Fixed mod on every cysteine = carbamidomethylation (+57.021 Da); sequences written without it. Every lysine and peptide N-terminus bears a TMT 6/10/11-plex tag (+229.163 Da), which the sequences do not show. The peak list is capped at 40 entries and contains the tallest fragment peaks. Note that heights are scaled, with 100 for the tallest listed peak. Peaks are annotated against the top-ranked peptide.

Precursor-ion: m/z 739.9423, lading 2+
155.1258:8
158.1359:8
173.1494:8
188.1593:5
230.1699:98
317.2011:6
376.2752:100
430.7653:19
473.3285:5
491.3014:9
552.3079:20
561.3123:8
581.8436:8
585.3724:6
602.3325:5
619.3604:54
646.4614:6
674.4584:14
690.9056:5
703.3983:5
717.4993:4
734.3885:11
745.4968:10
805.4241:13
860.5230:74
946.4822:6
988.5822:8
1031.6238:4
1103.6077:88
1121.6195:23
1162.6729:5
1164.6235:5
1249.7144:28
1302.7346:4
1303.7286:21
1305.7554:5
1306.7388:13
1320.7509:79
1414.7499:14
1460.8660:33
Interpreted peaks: 230.1699: intact tag, 317.2011: b1, 376.2752: y1, 430.7653: b4(2+), 491.3014: y2, 552.3079: b6(2+), 581.8436: y6(2+), 602.3325: y3-NH3, 619.3604: y3, 646.4614: a2, 674.4584: b2, 717.4993: a3, 734.3885: y4, 745.4968: b3, 805.4241: y5, 860.5230: b4, 988.5822: b5, 1103.6077: b6, 1162.6729: y6
ID: SKADQDK
Confidence: 99%
Mods: only the fixed ones | Mass error: -0.6 ppm | Explained intensity: 65% | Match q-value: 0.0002 | Neutral mass: 1477.870 Da | Order not shown by the fragments: none

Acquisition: Organism(s): Staphylococcus aureus. Recorded for this sample: tmt mix: ticagrelor doses and temperatures (2D thermal proteome profiling). The sample was digested using trypsin. Run on Q Exactive.